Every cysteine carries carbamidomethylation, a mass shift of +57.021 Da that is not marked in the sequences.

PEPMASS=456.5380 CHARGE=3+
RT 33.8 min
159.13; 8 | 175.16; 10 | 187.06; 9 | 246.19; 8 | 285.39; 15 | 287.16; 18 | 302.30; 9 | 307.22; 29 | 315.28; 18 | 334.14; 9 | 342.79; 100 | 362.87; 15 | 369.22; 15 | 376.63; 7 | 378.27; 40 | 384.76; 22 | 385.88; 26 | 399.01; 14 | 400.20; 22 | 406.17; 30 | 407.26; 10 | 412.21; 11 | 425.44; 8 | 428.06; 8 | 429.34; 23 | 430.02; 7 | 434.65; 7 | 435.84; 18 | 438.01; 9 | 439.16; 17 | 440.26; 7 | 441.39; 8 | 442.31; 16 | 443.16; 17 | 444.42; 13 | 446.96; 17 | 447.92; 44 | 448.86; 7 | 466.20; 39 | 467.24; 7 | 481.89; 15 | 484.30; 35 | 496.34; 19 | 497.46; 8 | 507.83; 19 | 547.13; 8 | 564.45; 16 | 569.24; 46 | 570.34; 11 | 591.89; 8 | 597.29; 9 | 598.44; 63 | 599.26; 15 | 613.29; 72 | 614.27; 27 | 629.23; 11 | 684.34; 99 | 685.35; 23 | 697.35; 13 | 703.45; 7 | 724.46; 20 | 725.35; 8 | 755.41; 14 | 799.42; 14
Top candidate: HGEAAFADYCAR
Match confidence: 0.99
Cleavages seen: 7 of 11
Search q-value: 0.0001
Order taken from the database: H1-A5
Assignments: b7²⁺ = 342.79, y5 or b7 = 684.34, b6 = 613.29, y4 = 569.24, y6²⁺ = 378.27, b5 = 466.20, y3 = 406.17, b6²⁺ = 307.22, b6 iso1 = 614.27, b8²⁺ = 400.20, b9²⁺ = 481.89, y6 = 755.41, b8 = 799.42, y4 iso1 = 570.34, y1 = 175.16, y3 iso1 = 407.26, b11²⁺ = 597.29, y2 = 246.19, b5 iso1 = 467.24

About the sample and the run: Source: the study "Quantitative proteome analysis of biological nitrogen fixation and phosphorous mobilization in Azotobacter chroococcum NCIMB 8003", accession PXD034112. Label-free quantitative proteomics of the free-living diazotroph Azotobacter chroococcum grown under nitrogen-fixing (diazotrophic) and/or phosphorus-mobilizing conditions. Cells were sampled at matched growth and consumption rates to compare proteome changes between conditions. The dataset was later reanalysed to test how statistical methods affect functional enrichment. The sample: organism: Azotobacter chroococcum; strain: NCIMB 8003; material: cells. The peptides result from digestion with trypsin. Mass spectrometer Orbitrap Fusion, fragmentation CID. Fragment m/z values are accurate only to about 0.5.